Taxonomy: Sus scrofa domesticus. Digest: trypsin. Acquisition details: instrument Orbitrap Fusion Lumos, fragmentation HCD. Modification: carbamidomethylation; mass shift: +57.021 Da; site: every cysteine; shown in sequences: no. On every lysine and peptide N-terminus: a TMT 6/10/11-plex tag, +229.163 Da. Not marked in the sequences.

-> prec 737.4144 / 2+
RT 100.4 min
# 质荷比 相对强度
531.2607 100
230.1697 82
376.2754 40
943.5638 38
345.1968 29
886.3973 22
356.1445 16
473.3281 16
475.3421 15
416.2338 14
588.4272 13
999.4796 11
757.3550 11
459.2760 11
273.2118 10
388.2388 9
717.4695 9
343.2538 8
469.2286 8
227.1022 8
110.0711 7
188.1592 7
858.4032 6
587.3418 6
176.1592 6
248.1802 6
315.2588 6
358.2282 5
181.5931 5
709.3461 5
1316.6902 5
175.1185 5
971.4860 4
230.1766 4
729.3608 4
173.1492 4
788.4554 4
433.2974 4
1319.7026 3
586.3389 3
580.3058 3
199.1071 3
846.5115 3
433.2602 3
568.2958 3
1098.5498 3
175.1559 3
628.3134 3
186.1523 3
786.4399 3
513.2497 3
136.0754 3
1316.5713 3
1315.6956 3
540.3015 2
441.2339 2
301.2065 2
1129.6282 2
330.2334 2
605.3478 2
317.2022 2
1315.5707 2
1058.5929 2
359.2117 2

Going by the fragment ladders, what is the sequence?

Neutral mass 1472.814 Da (precursor m/z 737.4144, 2+).

The y ladder begins at 19.018 (water plus a proton) and is read from the C-terminus:
y1 376.2754: +357.2576 = K(+229.16)
y2 475.3421: +99.0667 = V
y3 588.4272: +113.0851 = L/I
y4 717.4695: +129.0423 = E
y5 846.5115: +129.0420 = E
y6 943.5638: +97.0523 = P
y7 1058.5929: +115.0291 = D
y8 1129.6282: +71.0353 = A
Last y ion to MH+: 344.19 = perhaps D, after taking off the terminal +229.16

Stepping through the b ions from the N-terminus, beginning from a proton (1.007):
b1 345.1968: +344.1895 = perhaps D, after taking off the terminal +229.16
b2 416.2338: +71.0370 = A
b3 531.2607: +115.0269 = D
b4 628.3134: +97.0527 = P
b5 757.3550: +129.0416 = E
b6 886.3973: +129.0423 = E
b7 999.4796: +113.0823 = L/I
b8 1098.5498: +99.0702 = V
From the end of the b ladder to the whole peptide (MH+, less water): 357.26 = K(+229.16)

From these steps alone: [gap 344.1895]ADPEELVK. Each L may be isoleucine.

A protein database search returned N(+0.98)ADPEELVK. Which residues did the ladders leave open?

(+229.16)-N(+0.98) weighs 344.190, for the gap of 344.1895.
Total: 1472.813 Da calculated, 1472.814 Da from the precursor.

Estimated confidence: confident
Peaks accounted for: 531.2607 b3+, 230.1697 intact tag, 376.2754 y1+, 943.5638 y6+, 345.1968 b1+, 886.3973 b6+, 356.1445 int. PEE, 475.3421 y2+, 416.2338 b2+, 588.4272 y3+, 999.4796 b7+, 757.3550 b5+, 388.2388 a2+, 717.4695 y4+, 469.2286 int. PEEL, 227.1022 int. PE, 858.4032 a6+, 971.4860 a7+, 729.3608 a5+, 199.1071 int. PE-CO, 846.5115 y5+, 568.2958 int. PEELV, 1098.5498 b8+, 628.3134 b4+, 513.2497 b3-H2O+, 1129.6282 y8+, 317.2022 a1+, 1058.5929 y7+